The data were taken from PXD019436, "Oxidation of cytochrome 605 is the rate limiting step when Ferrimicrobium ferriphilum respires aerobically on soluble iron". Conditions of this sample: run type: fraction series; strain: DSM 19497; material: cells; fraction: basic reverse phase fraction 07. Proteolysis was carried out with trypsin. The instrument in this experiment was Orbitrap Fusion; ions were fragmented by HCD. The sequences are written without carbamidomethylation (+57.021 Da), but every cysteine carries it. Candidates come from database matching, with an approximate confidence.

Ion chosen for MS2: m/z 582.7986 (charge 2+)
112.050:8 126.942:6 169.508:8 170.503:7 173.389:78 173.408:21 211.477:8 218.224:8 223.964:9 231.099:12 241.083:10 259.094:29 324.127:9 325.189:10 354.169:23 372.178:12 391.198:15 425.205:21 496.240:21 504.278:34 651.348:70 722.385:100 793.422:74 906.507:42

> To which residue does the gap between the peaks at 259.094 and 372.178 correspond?
A difference of 113.084 is observed; it matches leucine or isoleucine (L/I), residue mass 113.084.

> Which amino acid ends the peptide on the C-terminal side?
Arginine, symbol R.

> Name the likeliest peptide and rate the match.
- EELAAFLSER (confidence 99%)

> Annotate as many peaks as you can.
231.10 -> a2, 241.08 -> b2-H2O, 259.09 -> b2, 354.17 -> b3-H2O, 372.18 -> b3, 391.20 -> y3, 425.21 -> b4-H2O, 496.24 -> b5-H2O, 504.28 -> y4, 651.35 -> y5, 722.39 -> y6, 793.42 -> y7, 906.51 -> y8

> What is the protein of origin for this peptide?
L-lysine--8-amino-7-oxononanoate transaminase (bioK2, A0A0D8FS89), residues 82 to 91.

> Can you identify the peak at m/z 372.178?
m/z 372.178 is identified as b3, representing the first 3 residues (EEL), charge 1+.

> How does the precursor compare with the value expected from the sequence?
Error +0.3 ppm vs. calculated m/z 582.7984.

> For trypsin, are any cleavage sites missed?
Missed sites: 0.